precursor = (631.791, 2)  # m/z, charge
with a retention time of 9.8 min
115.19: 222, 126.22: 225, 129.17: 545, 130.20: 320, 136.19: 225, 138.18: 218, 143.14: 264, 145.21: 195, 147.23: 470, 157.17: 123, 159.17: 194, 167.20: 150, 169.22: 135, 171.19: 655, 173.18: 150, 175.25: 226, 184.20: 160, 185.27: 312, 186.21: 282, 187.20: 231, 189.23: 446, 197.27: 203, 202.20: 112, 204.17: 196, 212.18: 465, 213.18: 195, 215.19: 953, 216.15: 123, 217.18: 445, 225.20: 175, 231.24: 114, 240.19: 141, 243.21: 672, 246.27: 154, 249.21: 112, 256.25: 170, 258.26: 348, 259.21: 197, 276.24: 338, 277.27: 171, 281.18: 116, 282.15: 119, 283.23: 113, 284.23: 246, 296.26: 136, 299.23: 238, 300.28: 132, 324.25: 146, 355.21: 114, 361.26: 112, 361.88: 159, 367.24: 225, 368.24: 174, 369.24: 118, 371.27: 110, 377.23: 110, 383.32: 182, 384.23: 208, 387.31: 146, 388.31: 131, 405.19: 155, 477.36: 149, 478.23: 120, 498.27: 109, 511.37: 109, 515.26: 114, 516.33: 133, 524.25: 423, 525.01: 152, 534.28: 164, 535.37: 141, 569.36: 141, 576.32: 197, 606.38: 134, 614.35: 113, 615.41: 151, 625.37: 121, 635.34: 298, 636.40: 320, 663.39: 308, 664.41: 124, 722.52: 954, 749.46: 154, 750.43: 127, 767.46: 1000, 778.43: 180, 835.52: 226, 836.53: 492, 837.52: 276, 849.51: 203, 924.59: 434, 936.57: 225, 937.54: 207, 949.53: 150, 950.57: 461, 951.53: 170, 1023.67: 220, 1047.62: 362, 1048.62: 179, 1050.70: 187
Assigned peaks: {"y1": 147.23, "y2": 276.24, "y3": 405.19, "y4": 534.28, "y5": 635.34, "y7": 835.52, "y8": 949.53, "b2": 217.18, "b5": 515.26, "y1-H2O": 129.17, "y3-H2O": 387.31, "y4-H2O": 516.33, "b3-H2O": 296.26, "b5-NH3": 498.27, "a2": 189.23}
Assignment: TDPNSLTEEEK (confidence 0.90)
PTMs: none
Chemical formula: C51H83N13O24
Calculated mass: 1261.5674 Da
Bonds covered: 9 of 10
Measured neutral mass: 1261.567 Da

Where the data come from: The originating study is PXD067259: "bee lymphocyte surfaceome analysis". The sample was obtained from Apis mellifera. Recorded for this sample: material: hemocytes; extract: cell-surface tryptic shaving peptides. Digested with trypsin. Note that the data were acquired on Orbitrap Exploris 240 with HCD fragmentation. Fragment masses are of low resolution, good to about 0.5 m/z.